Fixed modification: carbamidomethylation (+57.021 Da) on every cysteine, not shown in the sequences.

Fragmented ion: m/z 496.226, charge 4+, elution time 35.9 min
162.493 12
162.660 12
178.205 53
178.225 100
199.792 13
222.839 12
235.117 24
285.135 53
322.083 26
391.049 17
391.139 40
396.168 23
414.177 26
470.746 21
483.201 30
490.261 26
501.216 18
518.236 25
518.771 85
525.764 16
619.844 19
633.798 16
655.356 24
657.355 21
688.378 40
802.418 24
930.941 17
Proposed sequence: HFESQSDDPHFHEK[GG]K, confident
Chemical formula: C86H120N26O29; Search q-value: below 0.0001; Source protein: Caspase-7 (CASP7, P55210); Species: Homo sapiens; Measured neutral mass: 1980.875 Da
Annotated peaks: b(2) at 285.135; b(3)-H2O at 396.168; b(3) at 414.177; b(4)-H2O at 483.201; b(4) at 501.216; y(7)^2+ at 518.771; y(9)^2+ at 633.798; y(4) at 655.356; y(5) at 802.418

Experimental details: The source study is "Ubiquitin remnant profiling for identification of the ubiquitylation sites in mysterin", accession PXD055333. Sample organism: Homo sapiens. Sample details: strain: HEK293T; material: cells; genotype: mysterin wild type overexpression; extract: K-ε-GG ubiquitin remnant peptide enrichment. Enzymatic digestion was performed using trypsin. Spectra were acquired by HCD fragmentation; the instrument was Orbitrap Fusion Lumos.